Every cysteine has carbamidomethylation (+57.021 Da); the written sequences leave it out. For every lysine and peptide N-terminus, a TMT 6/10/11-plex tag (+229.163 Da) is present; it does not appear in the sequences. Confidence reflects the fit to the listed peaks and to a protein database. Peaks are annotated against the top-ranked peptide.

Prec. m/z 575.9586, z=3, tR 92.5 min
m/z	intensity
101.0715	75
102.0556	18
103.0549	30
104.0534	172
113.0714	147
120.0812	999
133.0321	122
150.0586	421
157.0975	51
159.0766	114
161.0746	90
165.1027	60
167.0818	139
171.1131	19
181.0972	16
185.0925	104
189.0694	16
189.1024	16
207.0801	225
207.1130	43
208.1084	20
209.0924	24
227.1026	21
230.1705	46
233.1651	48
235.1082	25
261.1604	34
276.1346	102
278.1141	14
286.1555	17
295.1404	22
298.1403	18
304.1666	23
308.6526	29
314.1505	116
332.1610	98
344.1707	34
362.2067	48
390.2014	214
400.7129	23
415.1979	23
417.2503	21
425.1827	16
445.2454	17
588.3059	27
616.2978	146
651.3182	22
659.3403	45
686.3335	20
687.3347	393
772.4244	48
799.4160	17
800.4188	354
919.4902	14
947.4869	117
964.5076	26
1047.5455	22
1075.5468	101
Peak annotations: 120.0812 immonium F, 150.0586 y1, 687.3347 b4, 800.4188 b5, 207.0801 y2, 390.2014 b1, 104.0534 immonium M, 616.2978 b3, 167.0818 internal PS-H2O, 947.4869 b6, 314.1505 internal PSF-H2O, 185.0925 internal PS, 276.1346 internal FQ, 1075.5468 b7, 332.1610 internal PSF, 101.0715 immonium Q, 157.0975 internal PS-CO, 362.2067 a1, 772.4244 a5, 233.1651 internal LF-CO, 230.1705 whole tag, 659.3403 a4, 207.1130 internal SF-CO, 261.1604 internal LF, 588.3059 a3, 235.1082 internal SF, 209.0924 internal PE-H2O, 651.3182 y6, 1047.5455 a7, 227.1026 internal PE, 171.1131 internal IG, 298.1403 internal PEA, 102.0556 immonium E, 445.2454 internal PSFI, 189.0694 y2-H2O, 919.4902 a6
Hits:
#1 CPEALFQPSFIGM	low
#2 CPEALFQPSFLGM	low
These differ only by I and L, which have the same mass.
Observed mass: 1724.854 Da

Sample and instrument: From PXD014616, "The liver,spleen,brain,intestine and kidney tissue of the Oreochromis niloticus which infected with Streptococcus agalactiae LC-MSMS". Sampled organism(s): Oreochromis niloticus niloticus. The sample: fraction: 5. Protease: trypsin. Mass spectrometer Q Exactive, fragmentation HCD.